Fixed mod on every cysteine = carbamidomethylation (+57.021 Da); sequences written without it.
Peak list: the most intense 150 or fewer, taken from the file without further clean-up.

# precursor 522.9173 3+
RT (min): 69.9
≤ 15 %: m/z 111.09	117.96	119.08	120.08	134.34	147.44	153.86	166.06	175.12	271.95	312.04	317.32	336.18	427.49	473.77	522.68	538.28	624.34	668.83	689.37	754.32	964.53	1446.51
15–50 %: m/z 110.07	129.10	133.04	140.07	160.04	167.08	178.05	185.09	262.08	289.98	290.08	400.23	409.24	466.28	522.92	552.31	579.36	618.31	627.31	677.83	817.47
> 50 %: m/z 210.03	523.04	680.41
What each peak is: 466.28 y3, 579.36 y4, 680.41 y5, 817.47 y6, 409.24 y6^2, 964.53 y7, 627.31 y9^2, 677.83 y10^2, 129.10 y1-18, 400.23 y6-18^2, 473.77 y7-18^2, 538.28 y8-18^2, 618.31 y9-18^2, 668.83 y10-18^2, 185.09 a2, 522.92 parent^3, 262.08 int. TC, 290.08 int. CE, 110.07 imm H, 120.08 imm F, 133.04 imm C(cam)
ID: [Gln->pyro-Glu]-QTTCEFHTIYRK
Assignment confidence: 0.99
Mass error: +0.3 ppm | Explained intensity: 49%

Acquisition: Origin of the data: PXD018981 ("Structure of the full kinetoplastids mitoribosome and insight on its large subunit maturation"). The study's record names Leishmania tarentolae and Trypanosoma cruzi cruzi. Protein cleavage by trypsin. Instrument of acquisition: Q Exactive.